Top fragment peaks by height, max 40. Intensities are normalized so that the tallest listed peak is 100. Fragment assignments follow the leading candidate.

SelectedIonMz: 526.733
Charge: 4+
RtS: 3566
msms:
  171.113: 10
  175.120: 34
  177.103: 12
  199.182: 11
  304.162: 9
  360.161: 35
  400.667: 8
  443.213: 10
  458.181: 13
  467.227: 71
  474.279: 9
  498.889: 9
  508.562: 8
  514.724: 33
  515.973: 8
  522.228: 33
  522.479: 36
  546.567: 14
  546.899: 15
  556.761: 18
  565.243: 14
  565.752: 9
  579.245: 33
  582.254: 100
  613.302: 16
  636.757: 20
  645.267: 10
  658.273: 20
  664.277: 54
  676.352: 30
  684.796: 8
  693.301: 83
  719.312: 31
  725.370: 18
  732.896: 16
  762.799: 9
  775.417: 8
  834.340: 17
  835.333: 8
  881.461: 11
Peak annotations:
175.120,y1
304.162,y2
467.227,y3
582.254,y4
719.312,y5
360.161,y5++
834.340,y6
645.267,y15+++
664.277,y16+++
171.113,b2
522.228,precursor-H2O++++
522.479,precursor-NH3++++
Peptide: LGFTQSQIDEIDHDYER plus a calcium ion in place of two protons (+37.947 Da), site not determined (90%)
Source protein: Receptor-interacting serine/threonine-protein kinase 1 (RIPK1, Q13546); Species: Homo sapiens

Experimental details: This one is from Homo sapiens. Conditions of this sample: strain: HEK293T; material: cells; genotype: overexpression of Flag-tagged human RIPK1; treatment: anti-Flag pull-down of Flag-RIPK1; extract: anti-Flag immunoprecipitate, in-gel tryptic digest. Proteins were cut into peptides with trypsin. MS instrument: Orbitrap Fusion | fragmentation: HCD.